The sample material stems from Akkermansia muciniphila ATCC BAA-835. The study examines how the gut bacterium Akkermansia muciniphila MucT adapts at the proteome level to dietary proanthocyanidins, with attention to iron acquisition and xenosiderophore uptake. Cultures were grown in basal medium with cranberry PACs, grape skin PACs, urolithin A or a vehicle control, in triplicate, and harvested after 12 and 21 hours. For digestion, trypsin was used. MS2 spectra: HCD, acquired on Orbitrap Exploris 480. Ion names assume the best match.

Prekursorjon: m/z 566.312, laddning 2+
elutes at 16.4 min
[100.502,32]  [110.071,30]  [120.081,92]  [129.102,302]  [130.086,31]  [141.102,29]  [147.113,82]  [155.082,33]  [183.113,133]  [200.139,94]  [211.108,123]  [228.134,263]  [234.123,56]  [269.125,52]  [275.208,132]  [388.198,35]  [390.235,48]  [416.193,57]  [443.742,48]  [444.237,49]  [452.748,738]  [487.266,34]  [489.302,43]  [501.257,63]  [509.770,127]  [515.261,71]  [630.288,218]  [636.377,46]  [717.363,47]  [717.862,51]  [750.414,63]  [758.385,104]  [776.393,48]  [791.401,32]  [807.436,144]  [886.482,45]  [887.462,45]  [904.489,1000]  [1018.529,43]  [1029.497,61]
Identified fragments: y1 = 147.113; y2 = 275.208; y3 = 390.235; y4 = 489.302; y5 = 636.377; y6 = 750.414; y7 = 807.436; y8 = 904.489; y8++ = 452.748; y9 = 1018.529; y9++ = 509.770; b2 = 228.134; y1-H2O = 129.102; y1-NH3 = 130.086; y8-H2O = 886.482; y8-NH3 = 887.462; y8-H2O++ = 443.742; y8-NH3++ = 444.237; y9-NH3++ = 501.257; b2-NH3 = 211.108; a2 = 200.139; PG internal = 155.082; NPG internal = 269.125; PGNF internal = 416.193; PGNFV internal = 515.261; PGNFVD internal = 630.288; imm. F = 120.081
Proposed sequence: INPGNFVDKK
Estimated probability: 99%
Competing matches: none found
Formula: C51H82N14O15
Share of listed intensity explained: 85%
Backbone bonds with an ion: 9 of 9
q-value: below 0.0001
Source protein: 4-hydroxy-3-methylbut-2-en-1-yl diphosphate synthase (flavodoxin) (ispG, B2UKT9)
Precursor neutral mass: 1130.609 Da
Order taken from the database: none